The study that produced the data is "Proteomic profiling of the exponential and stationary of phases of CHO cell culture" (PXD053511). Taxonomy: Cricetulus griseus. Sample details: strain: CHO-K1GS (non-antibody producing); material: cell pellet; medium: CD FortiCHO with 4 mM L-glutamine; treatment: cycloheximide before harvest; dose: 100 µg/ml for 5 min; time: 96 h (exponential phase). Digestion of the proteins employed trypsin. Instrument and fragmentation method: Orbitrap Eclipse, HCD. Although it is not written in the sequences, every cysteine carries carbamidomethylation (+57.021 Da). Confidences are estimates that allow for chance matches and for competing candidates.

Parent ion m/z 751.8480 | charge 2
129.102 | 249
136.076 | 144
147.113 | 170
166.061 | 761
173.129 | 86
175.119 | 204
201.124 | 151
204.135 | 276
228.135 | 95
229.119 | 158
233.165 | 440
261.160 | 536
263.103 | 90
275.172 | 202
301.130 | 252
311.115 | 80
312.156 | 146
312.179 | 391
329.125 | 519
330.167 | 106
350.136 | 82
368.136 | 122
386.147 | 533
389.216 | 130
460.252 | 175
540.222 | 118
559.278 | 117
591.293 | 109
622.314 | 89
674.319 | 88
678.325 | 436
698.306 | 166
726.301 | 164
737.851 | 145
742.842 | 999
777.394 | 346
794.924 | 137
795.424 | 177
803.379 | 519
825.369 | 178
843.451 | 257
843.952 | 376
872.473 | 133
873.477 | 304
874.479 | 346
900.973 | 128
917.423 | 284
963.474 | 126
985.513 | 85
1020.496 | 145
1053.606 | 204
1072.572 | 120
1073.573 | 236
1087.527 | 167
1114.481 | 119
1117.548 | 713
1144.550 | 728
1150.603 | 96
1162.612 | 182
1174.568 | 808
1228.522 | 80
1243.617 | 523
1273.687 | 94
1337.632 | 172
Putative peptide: [+27.9949]-HYGPGWVSMANAGK
Confidence: 85%
Other contenders: other 15%
Modified residues: formylation on the N-terminus; Cleavages seen: 13 of 13; Protein: Peptidyl-prolyl cis-trans isomerase (Ppib, G3H533); Taxon: Cricetulus griseus
Peak labels: 129.102 y1-H2O, 136.076 imm. Y, 147.113 y1, 166.061 b1, 204.135 y2, 275.172 y3, 301.130 a2, 311.115 b2-H2O, 329.125 b2, 368.136 b3-H2O, 386.147 b3, 389.216 y4, 460.252 y5, 540.222 b5, 559.278 y11(2+), 591.293 y6, 678.325 y7, 698.306 a6, 726.301 b6, 742.842 precursor-H2O(2+), 777.394 y8, 825.369 b7, 963.474 y9, 1020.496 y10, 1114.481 b10, 1117.548 y11, 1174.568 y12, 1228.522 b11, 1337.632 y13